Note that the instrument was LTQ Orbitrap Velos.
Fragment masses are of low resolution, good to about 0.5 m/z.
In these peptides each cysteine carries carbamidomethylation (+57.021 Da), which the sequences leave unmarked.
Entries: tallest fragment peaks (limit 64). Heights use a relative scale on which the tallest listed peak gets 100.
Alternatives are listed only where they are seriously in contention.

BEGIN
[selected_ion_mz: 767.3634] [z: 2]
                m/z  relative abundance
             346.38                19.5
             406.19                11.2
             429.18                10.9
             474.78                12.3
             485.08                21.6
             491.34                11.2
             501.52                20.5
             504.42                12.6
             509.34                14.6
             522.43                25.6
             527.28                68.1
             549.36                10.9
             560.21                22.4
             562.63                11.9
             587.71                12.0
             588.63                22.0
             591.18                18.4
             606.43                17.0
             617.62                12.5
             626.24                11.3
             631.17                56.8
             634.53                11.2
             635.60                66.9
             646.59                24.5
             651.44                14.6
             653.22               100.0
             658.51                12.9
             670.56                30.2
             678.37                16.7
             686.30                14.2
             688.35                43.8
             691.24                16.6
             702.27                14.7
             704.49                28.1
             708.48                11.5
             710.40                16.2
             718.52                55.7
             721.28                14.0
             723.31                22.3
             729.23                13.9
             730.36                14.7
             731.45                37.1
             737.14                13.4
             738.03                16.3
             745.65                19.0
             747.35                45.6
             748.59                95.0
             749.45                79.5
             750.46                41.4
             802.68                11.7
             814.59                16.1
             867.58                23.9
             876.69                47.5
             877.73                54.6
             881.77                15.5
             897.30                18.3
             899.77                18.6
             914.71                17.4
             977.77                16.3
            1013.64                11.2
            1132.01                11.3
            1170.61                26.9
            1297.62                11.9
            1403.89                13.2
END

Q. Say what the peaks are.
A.
mz,ion
491.34,y4
1170.61,y10
522.43,b5
635.60,b6 +L
748.59,b7 +L
876.69,b8 +Q
688.35,y6-H3PO4
346.38,b3-H2O
504.42,b5-H2O
588.63,b11-H3PO4(2+)
653.22,b12-H3PO4(2+)
718.52,prec-H3PO4(2+)

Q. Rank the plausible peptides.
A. HILSALLQS[Phospho]DDEL - near certain

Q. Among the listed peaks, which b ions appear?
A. b5, b6, b7 and b8.

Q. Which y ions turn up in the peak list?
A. y4 and y10.